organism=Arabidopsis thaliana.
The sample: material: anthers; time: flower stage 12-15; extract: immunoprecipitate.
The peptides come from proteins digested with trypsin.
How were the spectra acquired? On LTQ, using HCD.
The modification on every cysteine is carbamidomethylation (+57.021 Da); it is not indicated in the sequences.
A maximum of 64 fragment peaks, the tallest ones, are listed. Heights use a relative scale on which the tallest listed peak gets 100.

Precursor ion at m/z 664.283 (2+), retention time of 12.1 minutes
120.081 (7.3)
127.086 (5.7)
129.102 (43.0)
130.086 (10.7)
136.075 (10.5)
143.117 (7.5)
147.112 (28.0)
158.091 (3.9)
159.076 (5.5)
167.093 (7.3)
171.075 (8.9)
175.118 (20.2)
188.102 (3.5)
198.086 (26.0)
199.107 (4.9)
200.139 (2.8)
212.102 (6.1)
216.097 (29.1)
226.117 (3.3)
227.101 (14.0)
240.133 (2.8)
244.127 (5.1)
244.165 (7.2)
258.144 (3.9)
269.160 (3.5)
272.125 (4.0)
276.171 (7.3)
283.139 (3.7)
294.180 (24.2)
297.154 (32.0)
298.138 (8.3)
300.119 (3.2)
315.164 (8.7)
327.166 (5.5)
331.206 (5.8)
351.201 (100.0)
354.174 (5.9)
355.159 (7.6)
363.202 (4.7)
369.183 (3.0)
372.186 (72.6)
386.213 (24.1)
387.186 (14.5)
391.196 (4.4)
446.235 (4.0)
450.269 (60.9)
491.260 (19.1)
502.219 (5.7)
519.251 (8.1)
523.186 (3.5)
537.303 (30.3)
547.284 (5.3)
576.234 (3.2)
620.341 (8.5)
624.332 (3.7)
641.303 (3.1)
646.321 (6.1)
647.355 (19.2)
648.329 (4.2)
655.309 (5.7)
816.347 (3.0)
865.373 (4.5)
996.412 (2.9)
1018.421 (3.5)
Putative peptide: no reliable match
Neutral mass: 1326.551 Da